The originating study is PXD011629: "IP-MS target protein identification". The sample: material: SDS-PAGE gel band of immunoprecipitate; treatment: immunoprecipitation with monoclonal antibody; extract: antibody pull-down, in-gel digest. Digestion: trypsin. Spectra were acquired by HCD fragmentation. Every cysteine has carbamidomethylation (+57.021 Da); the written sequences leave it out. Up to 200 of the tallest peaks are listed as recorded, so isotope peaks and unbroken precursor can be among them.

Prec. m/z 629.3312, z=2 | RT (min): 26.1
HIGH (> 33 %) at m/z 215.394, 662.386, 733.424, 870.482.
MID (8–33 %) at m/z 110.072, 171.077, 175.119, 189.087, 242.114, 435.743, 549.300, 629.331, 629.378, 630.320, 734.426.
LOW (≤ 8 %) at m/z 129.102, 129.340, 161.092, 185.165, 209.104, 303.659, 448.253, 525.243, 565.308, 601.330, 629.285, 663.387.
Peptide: TSAQHALTSVSR (99%)
Chemical formula: C51H88N18O19 | Monoisotopic mass: 1256.6473 Da | Mass error: +0.4 ppm | Intensity explained: 66% | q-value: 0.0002 | Neutral mass: 1256.648 Da
Annotated peaks:
| m/z | ion |
|---|---|
| 110.072 | imm. H |
| 161.092 | a2+ |
| 171.077 | b2-H2O+ |
| 175.119 | y1+ |
| 189.087 | b2+ |
| 209.104 | int HA |
| 242.114 | b3-H2O+ |
| 435.743 | y8++ |
| 448.253 | y4+ |
| 525.243 | b5+ |
| 549.300 | y5+ |
| 629.331 | p++ |
| 662.386 | y6+ |
| 663.387 | y6+ isotope |
| 733.424 | y7+ |
| 734.426 | y7+ isotope |
| 870.482 | y8+ |